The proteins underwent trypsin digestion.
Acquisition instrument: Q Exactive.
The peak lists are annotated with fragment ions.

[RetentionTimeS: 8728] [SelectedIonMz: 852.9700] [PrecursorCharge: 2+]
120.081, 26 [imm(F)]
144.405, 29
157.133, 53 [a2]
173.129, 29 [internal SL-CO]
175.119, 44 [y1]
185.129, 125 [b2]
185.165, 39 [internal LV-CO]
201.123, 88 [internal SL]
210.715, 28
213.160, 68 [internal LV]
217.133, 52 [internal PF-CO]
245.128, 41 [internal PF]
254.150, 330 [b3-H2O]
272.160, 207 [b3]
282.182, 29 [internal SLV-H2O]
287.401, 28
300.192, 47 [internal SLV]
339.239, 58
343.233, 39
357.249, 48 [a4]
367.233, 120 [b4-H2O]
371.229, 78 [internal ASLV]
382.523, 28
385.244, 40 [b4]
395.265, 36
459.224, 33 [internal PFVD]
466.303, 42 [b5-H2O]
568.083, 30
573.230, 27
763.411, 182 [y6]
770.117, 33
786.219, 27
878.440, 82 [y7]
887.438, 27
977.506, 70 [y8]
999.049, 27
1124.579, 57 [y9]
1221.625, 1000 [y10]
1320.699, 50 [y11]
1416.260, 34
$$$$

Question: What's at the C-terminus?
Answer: R = arginine.

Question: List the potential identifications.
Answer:
1. LASLVPFVDAFQLER, firm, 99%